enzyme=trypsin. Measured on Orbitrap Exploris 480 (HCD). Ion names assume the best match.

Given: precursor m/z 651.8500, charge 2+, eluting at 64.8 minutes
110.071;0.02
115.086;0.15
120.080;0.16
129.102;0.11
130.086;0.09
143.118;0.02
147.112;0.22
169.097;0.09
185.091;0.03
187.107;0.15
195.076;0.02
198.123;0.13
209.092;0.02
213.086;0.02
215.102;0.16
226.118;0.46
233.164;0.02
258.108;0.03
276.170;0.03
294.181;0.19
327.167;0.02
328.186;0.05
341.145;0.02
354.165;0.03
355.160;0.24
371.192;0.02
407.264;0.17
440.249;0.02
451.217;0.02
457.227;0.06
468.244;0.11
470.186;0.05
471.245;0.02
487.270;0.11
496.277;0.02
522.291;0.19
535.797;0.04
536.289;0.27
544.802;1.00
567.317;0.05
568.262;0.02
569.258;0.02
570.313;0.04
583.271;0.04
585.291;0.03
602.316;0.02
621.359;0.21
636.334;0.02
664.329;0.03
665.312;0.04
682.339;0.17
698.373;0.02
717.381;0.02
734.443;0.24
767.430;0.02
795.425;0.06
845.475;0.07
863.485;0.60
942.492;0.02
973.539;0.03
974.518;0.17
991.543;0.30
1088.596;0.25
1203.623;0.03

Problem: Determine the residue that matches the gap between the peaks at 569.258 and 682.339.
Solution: The spacing comes out at 113.081. That corresponds to leucine or isoleucine (L/I), residue mass 113.084.

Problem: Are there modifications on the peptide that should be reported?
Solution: No reportable modification.

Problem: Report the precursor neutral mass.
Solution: The value is 1301.685 Da, the product of (m/z − 1.00728) and 2.

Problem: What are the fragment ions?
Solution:
147.11 → y1
294.18 → y2
407.26 → y3
522.29 → y4
621.36 → y5
734.44 → y6
863.49 → y7
991.54 → y8
496.28 → y8^2
1088.60 → y9
544.80 → y9^2
1203.62 → y10
602.32 → y10^2
215.10 → b2
569.26 → b5
682.34 → b6
129.10 → y1-H2O
130.09 → y1-NH3
276.17 → y2-H2O
845.48 → y7-H2O
973.54 → y8-H2O
974.52 → y8-NH3
487.27 → y8-H2O^2
535.80 → y9-H2O^2
536.29 → y9-NH3^2
664.33 → b6-H2O
665.31 → b6-NH3
187.11 → a2
185.09 → internal DP-CO
198.12 → internal PQ-CO
213.09 → internal DP
226.12 → internal PQ
258.11 → internal QE
328.19 → internal IVD
341.15 → internal DPQ
355.16 → internal PQE
371.19 → internal QEI
457.23 → internal EIVD
468.24 → internal PQEI
470.19 → internal DPQE
120.08 → F immonium

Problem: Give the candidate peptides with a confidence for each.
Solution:
  VDPQEIVDLFK [0.99]